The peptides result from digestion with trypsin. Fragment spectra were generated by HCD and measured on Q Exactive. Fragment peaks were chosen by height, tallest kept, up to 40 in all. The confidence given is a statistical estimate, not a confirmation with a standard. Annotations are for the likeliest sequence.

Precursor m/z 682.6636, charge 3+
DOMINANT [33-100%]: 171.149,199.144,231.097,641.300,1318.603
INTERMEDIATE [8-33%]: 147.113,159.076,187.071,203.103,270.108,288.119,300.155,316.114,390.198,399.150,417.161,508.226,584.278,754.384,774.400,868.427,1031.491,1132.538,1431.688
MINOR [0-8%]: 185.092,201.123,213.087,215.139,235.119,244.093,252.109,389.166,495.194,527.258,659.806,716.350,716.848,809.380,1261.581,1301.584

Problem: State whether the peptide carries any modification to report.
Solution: No, nothing to report.

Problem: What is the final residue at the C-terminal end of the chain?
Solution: K (lysine).

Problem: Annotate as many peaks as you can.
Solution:
147.113	y1
159.076	int. EG-28
171.149	a2
187.071	int. EG
199.144	b2
201.123	int. VT
203.103	int. TE-28
213.087	int. TE-18
231.097	int. TE
244.093	int. NE
252.109	int. HN
270.108	int. TEG-18
288.119	int. TEG
300.155	int. GEI
316.114	int. EGE
390.198	y3
417.161	int. TEGE
527.258	y4
584.278	y5
641.300	y6
659.806	y12(2+)
716.350	y13(2+)
716.848	y13(2+) isotope
754.384	y7
809.380	y15(2+)
868.427	y8
1031.491	y9
1132.538	y10
1261.581	y11
1301.584	y12-17
1318.603	y12
1431.688	y13

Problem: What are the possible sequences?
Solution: VVTEGEIGETYNIGGHNEK
Chance of being right: 99%
Alternative assignments: none

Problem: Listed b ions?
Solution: b2.

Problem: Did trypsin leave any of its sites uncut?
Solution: None were missed.

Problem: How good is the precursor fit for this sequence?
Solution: Calc. m/z 682.6640, error -0.6 ppm.